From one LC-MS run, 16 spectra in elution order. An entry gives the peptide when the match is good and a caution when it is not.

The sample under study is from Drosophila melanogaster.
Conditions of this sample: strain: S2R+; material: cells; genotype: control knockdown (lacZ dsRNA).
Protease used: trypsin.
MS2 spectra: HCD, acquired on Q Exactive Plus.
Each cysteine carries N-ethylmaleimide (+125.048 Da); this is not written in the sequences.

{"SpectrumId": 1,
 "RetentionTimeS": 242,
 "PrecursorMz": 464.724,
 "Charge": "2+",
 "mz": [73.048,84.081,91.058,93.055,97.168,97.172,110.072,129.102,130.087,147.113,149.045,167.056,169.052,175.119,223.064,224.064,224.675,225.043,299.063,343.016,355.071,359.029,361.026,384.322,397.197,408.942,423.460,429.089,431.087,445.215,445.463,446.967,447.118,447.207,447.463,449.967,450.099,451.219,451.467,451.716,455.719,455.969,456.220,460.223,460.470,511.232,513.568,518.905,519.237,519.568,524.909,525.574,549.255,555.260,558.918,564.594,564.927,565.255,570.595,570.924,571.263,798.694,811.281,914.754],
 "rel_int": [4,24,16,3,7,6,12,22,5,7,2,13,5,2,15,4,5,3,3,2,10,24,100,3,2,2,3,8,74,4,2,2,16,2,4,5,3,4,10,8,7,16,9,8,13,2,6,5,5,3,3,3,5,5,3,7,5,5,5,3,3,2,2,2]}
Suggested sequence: unassigned
Precursor neutral mass: 927.433 Da

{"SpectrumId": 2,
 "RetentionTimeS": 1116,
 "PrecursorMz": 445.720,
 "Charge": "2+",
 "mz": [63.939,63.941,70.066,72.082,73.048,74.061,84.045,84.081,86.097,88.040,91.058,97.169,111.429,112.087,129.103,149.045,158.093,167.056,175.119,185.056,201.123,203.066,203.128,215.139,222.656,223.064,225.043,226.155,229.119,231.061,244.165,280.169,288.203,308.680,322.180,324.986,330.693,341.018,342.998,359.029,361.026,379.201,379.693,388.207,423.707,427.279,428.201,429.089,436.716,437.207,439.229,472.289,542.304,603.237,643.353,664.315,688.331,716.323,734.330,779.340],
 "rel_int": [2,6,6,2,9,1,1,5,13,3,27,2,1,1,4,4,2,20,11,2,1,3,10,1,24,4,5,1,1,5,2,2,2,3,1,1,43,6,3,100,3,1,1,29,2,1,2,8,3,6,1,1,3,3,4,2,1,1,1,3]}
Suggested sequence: DDTDRIR
Posterior probability: 0.80
Competing matches: something unlisted (0.20)
Precursor neutral mass: 889.425 Da
Peak labels: {"Imm-T": 74.061, "Imm-L/I": 86.097, "a1": 88.040, "Imm-R-NH3": 112.087, "y1-NH3": 158.093, "y1": 175.119, "a2": 203.066, "b2": 231.061, "y4++": 280.169, "y2": 288.203, "y5-NH3++": 322.180, "y5++": 330.693, "y6-H2O++": 379.201, "y6-NH3++": 379.693, "y6++": 388.207, "y3-NH3": 427.279, "parent-H2O++": 436.716, "parent-NH3++": 437.207, "y4-NH3": 542.304, "b5": 603.237, "y5-NH3": 643.353, "a6": 688.331, "b6": 716.323}

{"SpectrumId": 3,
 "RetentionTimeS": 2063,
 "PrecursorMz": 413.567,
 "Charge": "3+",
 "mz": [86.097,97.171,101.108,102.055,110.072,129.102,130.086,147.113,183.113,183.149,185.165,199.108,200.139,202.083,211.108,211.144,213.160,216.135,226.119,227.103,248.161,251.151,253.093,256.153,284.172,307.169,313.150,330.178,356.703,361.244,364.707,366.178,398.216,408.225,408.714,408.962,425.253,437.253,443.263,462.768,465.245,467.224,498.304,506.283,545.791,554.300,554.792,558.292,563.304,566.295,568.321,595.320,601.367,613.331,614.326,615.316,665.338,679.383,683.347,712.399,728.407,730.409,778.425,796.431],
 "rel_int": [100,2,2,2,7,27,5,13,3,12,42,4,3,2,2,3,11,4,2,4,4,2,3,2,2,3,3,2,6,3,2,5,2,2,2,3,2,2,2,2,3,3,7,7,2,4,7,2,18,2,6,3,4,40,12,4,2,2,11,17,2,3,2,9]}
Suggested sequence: LNVASGSVGGLHK
Posterior probability: 0.65
Competing matches: something unlisted (0.35)
Precursor neutral mass: 1237.679 Da
Peak labels: {"Imm-L/I": 86.097, "Imm-K": 101.108, "Imm-H": 110.072, "y1-H2O": 129.102, "y1-NH3": 130.086, "y1": 147.113, "a2": 200.139, "b2-NH3": 211.108, "y5++": 256.153, "y2": 284.172, "y4-NH3": 437.253, "y11++": 506.283, "y12-H2O++": 554.300, "y12-NH3++": 554.792, "y12++": 563.304, "y7-H2O": 679.383}
Probably co-isolated: LVDHLTK, 2+, precursor 413.24. Ions: b2 213.160, y2 248.161, y3 361.244, b4 465.245, y4 498.304, y5 613.331, y6 712.399

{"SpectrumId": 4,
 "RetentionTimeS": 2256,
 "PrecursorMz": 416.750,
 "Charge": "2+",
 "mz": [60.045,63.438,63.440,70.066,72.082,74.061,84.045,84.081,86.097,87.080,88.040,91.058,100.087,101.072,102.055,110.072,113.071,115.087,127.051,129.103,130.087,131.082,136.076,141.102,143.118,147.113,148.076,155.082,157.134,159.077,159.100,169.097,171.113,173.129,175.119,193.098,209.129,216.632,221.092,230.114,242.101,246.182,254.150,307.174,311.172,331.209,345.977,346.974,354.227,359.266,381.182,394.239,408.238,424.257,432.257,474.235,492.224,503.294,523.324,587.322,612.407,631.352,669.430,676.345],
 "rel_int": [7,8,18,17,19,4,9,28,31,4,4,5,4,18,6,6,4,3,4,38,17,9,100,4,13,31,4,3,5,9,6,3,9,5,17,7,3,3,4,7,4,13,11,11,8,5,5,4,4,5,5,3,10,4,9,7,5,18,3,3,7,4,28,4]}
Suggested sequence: TSRELVK
Posterior probability: 0.35
Competing matches: something unlisted (0.65)
Precursor neutral mass: 831.485 Da
Peak labels: {"Imm-S": 60.045, "Imm-V": 72.082, "a1": 74.061, "Imm-E-H2O": 84.045, "Imm-K-NH3": 84.081, "Imm-L/I": 86.097, "Imm-E": 102.055, "y1-H2O": 129.103, "y1-NH3": 130.087, "y1": 147.113, "y2": 246.182, "y3": 359.266, "parent-NH3++": 408.238, "b4": 474.235, "b5": 587.322}

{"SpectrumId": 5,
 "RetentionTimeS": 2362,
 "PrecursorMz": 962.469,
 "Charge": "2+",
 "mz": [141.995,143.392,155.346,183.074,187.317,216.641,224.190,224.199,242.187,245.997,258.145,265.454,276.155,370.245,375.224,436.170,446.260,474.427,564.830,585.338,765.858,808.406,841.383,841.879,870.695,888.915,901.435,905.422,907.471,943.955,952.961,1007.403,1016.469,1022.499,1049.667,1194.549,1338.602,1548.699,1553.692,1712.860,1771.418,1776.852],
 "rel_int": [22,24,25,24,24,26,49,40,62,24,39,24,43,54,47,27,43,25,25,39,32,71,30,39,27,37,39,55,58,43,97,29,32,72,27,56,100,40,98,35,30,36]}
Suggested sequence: LKQSQGSGDDVSTSSAVEK at M+1
Posterior probability: 0.90
Precursor neutral mass: 1922.923 Da (M+1 peak); Order not fixed by the main ion series: S4-Q5, G6-S7, G8-D9, S12-S15
Peak labels: {"b2": 242.187, "y2-H2O": 258.145, "y2": 276.155, "b3": 370.245, "y3": 375.224, "y4": 446.260, "b5": 585.338, "b16-H2O++": 765.858, "y8": 808.406, "y17++": 841.383, "y17++ iso1": 841.879, "b18++": 888.915, "b9": 901.435, "y18++": 905.422, "y9": 907.471, "parent-H2O++": 952.961, "b10": 1016.469, "y10": 1022.499, "y12": 1194.549, "y14": 1338.602, "b16": 1548.699, "y16": 1553.692}

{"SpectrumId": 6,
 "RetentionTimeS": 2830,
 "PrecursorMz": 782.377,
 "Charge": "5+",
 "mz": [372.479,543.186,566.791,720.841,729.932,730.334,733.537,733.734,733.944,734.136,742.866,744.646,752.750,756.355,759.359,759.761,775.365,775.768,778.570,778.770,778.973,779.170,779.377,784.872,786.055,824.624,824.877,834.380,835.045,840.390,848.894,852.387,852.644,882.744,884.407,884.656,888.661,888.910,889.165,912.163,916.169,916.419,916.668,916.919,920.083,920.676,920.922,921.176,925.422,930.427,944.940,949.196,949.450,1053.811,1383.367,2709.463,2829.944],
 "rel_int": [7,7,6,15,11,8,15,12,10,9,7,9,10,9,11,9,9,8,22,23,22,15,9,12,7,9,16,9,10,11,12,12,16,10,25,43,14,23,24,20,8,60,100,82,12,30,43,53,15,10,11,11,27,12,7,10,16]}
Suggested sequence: unknown
Precursor neutral mass: 3906.849 Da

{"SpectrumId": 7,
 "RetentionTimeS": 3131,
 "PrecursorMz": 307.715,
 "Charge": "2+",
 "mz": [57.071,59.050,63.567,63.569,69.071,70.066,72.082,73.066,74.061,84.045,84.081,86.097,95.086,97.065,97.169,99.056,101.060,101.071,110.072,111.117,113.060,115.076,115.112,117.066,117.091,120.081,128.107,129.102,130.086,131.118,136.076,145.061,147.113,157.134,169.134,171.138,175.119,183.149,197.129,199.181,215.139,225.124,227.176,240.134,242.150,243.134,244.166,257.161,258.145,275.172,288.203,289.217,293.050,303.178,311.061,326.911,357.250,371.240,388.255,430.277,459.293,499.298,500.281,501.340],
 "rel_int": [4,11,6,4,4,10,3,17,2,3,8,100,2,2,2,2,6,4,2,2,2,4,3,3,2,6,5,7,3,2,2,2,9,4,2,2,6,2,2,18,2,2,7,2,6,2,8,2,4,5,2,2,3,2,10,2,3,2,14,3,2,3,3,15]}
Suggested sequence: unassigned
Precursor neutral mass: 613.415 Da

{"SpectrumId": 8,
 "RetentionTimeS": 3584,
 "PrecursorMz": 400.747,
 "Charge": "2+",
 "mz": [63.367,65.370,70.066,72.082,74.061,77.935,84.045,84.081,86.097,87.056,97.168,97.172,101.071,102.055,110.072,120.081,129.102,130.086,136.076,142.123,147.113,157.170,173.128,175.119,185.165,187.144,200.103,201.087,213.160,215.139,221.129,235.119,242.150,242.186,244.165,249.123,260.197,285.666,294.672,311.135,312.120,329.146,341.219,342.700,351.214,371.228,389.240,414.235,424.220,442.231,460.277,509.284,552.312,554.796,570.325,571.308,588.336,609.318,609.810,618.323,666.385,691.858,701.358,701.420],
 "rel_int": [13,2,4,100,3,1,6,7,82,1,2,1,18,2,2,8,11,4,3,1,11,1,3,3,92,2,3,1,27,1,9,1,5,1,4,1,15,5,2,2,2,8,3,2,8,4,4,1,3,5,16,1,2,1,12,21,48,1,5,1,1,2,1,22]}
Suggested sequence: VLQAELK
Posterior probability: 0.90
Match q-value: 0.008; Precursor neutral mass: 799.479 Da; Order not fixed by the main ion series: none
Peak labels: {"Imm-V": 72.082, "Imm-E-H2O": 84.045, "Imm-K-NH3": 84.081, "Imm-L/I": 86.097, "Imm-Q": 101.071, "Imm-E": 102.055, "y1-H2O": 129.102, "y1-NH3": 130.086, "y1": 147.113, "a2": 185.165, "internal QA": 200.103, "internal AE": 201.087, "b2": 213.160, "internal LQ": 242.150, "y2-H2O": 242.186, "y2": 260.197, "y5-H2O++": 285.666, "y5++": 294.672, "internal QAE-H2O": 311.135, "internal QAE": 329.146, "b3": 341.219, "y6-NH3++": 342.700, "y6++": 351.214, "y3-H2O": 371.228, "y3": 389.240, "internal LQAE": 442.231, "y4": 460.277, "y5-H2O": 570.325, "y5-NH3": 571.308, "y5": 588.336, "y6": 701.420}

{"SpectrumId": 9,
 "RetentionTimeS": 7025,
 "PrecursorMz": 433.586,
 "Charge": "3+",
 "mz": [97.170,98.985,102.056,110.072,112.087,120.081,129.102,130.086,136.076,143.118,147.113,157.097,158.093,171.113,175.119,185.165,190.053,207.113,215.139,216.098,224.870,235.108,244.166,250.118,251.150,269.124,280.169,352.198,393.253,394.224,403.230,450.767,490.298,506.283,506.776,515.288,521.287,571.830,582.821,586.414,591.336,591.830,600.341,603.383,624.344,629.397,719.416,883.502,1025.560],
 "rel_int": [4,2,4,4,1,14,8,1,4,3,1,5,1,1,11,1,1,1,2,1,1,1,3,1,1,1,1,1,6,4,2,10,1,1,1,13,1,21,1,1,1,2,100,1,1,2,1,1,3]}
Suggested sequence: VGLEDRLLVER
Posterior probability: 0.99
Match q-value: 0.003; Precursor neutral mass: 1297.736 Da; Order not fixed by the main ion series: V9-E10
Peak labels: {"Imm-E": 102.056, "Imm-R-NH3": 112.087, "a2": 129.102, "internal GL-CO": 143.118, "b2": 157.097, "y1-NH3": 158.093, "internal GL": 171.113, "y1": 175.119, "y6++": 393.253, "y3": 403.230, "y7++": 450.767, "y8-H2O++": 506.283, "y8-NH3++": 506.776, "y8++": 515.288, "y9++": 571.830, "y10-H2O++": 591.336, "y10-NH3++": 591.830, "y10++": 600.341, "y5": 629.397, "y7-NH3": 883.502}

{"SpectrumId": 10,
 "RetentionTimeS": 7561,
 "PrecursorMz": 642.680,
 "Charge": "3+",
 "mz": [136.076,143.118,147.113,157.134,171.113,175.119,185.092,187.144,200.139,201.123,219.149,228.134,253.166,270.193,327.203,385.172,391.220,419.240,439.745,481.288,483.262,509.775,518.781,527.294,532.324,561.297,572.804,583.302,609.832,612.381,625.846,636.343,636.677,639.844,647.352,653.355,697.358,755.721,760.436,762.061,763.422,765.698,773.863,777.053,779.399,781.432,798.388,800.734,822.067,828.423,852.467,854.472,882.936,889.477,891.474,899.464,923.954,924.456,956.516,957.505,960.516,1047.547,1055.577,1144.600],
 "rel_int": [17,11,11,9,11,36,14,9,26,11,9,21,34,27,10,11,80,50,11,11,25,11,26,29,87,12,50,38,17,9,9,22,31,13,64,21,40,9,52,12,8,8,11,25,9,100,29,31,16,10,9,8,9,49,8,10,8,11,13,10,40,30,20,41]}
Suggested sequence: no confident match
Precursor neutral mass: 1925.018 Da

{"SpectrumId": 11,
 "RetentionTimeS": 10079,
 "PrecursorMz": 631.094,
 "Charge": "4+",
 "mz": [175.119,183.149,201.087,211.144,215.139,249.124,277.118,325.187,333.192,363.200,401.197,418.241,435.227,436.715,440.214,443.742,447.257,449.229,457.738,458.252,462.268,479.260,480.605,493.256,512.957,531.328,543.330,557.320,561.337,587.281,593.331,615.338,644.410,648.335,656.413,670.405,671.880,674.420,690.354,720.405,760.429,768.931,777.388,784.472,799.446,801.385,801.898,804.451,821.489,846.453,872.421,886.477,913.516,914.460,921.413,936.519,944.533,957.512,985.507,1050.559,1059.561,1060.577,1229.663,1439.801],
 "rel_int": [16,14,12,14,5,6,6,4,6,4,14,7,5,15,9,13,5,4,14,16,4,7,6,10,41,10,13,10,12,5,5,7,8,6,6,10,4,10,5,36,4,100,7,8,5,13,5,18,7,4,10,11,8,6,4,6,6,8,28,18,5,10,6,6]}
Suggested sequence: no reliable match
Precursor neutral mass: 2520.347 Da

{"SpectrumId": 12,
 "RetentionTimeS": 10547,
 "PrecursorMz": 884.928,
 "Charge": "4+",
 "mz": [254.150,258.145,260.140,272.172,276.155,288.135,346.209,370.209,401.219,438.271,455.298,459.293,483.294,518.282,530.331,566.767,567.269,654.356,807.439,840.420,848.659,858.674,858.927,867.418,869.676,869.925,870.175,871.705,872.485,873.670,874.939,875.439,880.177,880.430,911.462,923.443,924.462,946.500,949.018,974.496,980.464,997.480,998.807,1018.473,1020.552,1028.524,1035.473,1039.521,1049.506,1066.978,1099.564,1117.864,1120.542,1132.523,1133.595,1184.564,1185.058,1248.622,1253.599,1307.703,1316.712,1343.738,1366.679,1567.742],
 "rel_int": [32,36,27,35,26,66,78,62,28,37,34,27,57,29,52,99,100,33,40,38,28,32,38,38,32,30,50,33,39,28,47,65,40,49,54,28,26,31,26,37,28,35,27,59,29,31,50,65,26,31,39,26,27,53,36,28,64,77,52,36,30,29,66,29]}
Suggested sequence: not identified
Precursor neutral mass: 3535.683 Da

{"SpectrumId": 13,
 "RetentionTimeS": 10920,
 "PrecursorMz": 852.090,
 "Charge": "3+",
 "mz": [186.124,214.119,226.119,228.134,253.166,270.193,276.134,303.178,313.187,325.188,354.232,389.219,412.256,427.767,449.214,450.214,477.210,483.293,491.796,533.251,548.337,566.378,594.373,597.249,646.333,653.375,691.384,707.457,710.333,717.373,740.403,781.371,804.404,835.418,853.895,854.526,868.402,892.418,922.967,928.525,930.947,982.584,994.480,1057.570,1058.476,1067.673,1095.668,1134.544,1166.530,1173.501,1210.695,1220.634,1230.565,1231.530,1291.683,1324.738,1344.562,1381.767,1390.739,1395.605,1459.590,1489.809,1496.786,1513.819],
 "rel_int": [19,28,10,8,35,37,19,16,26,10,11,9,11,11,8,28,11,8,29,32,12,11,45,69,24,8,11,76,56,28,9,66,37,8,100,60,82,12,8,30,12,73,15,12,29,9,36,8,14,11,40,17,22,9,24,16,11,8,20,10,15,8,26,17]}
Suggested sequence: unidentified
Precursor neutral mass: 2553.248 Da

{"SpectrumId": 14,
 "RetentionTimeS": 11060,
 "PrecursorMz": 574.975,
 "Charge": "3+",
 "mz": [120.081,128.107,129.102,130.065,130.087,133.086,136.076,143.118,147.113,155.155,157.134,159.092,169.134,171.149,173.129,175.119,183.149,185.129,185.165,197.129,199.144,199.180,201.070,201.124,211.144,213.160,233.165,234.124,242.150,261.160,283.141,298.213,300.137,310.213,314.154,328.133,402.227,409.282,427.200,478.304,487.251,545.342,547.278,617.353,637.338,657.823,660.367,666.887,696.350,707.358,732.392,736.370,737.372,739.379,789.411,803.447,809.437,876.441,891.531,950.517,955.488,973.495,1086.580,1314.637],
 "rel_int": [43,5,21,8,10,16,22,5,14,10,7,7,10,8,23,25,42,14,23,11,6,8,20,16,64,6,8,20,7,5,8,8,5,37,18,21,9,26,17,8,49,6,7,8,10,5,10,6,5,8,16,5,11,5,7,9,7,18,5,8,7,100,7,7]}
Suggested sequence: no reliable match
Precursor neutral mass: 1721.903 Da

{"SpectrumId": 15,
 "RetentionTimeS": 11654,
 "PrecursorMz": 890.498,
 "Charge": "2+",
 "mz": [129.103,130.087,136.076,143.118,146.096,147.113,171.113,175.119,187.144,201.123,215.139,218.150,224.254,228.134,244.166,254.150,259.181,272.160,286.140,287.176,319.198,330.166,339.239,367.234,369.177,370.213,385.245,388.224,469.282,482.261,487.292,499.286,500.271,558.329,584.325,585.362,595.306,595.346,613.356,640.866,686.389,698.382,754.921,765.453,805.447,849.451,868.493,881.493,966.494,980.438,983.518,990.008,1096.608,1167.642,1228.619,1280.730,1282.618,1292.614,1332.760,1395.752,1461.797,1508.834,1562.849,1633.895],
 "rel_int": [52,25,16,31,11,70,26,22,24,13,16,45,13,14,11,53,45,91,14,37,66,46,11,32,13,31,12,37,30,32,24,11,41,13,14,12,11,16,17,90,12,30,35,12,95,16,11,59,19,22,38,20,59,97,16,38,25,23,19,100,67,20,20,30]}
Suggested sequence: none found
Precursor neutral mass: 1778.981 Da

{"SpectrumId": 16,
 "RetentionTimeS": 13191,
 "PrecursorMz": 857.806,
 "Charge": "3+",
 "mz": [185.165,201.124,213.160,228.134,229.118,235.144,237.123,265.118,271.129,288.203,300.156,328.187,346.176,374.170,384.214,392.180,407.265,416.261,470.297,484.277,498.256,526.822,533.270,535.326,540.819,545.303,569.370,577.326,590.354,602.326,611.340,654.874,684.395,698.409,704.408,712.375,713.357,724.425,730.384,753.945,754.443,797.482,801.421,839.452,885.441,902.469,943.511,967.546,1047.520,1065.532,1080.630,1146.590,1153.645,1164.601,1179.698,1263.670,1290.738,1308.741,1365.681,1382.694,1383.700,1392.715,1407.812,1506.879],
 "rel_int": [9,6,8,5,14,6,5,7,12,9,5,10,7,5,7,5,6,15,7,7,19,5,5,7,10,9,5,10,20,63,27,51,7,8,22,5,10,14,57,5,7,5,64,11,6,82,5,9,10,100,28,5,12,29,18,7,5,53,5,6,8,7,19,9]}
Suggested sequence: not identified
Precursor neutral mass: 2570.396 Da